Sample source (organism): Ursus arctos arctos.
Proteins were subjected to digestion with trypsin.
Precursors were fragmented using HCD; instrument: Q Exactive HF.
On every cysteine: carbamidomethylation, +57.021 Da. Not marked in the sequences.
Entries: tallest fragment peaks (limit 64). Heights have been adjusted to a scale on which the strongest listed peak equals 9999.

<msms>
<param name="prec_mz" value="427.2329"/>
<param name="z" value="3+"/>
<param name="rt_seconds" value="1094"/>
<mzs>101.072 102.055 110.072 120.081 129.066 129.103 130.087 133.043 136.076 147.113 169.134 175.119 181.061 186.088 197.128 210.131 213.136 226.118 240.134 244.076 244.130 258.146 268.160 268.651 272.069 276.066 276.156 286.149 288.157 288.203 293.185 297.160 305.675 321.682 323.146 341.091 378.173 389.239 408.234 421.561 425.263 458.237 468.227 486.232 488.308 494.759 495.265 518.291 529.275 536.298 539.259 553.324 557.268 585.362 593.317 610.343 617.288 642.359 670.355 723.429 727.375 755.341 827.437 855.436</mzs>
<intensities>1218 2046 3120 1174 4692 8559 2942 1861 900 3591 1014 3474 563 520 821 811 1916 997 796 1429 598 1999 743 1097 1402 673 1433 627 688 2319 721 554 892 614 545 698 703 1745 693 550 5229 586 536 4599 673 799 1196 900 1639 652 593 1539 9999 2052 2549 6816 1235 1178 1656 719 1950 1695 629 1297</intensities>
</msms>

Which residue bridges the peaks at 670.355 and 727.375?
For a gap of 57.020, the match is glycine (G), with residue mass 57.021.

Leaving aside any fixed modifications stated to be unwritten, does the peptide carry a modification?
Modifications to report: none.

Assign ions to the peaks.
b5 557.27
y5 610.34
y3 425.26
b4 486.23
y1 175.12
H immonium 110.07
y5-NH3 593.32
y2 288.20
a1 102.06
b7 727.38
y3++ 213.14
b6 670.36
a5 529.28
y4 553.32
b8 855.44
Q immonium 101.07
a6 642.36
y4-NH3++ 268.65
y5++ 305.68
y6 723.43
y3-NH3 408.23
y4-NH3 536.30
a8 827.44
b2 286.15
b5-H2O 539.26
a4 458.24
y5-NH3++ 297.16
precursor-NH3+++ 421.56
internal GQH 323.15
b4-H2O 468.23
internal GQ 186.09

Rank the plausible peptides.
  ERAEALGQHLR, probability 0.99

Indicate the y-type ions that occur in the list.
y1, y2, y3, y4, y5 and y6.